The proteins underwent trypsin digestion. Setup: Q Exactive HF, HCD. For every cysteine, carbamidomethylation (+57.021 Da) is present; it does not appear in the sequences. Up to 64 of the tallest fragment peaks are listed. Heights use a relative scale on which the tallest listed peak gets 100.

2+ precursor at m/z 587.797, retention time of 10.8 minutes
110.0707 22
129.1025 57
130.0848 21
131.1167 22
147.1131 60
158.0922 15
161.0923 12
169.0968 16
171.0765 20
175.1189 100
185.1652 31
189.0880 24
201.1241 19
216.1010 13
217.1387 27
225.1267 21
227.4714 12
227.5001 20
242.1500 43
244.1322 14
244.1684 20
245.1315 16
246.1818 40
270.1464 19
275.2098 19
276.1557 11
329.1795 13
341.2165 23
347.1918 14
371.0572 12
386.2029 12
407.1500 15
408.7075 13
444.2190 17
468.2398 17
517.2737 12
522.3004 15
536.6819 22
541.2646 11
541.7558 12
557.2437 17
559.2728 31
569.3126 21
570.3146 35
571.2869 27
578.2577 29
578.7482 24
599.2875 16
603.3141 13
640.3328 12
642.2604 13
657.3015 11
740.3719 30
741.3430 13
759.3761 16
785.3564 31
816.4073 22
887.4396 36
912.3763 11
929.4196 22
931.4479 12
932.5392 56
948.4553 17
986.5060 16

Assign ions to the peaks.
110.0707,Imm-H
129.1025,y1-H2O
130.0848,y1-NH3
147.1131,y1
161.0923,a2
171.0765,b2-H2O
189.0880,b2
246.1818,y2
270.1464,b3-H2O
444.2190,y7++
603.3141,y5
740.3719,y6
887.4396,y7
912.3763,b8-NH3
929.4196,b8
986.5060,y8

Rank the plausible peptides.
STVFHQNDVK
Reliability: 0.99

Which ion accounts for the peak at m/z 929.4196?
m/z: 929.4196 | Ion: b8 | Description: the first 8 residues (STVFHQND), charge 1+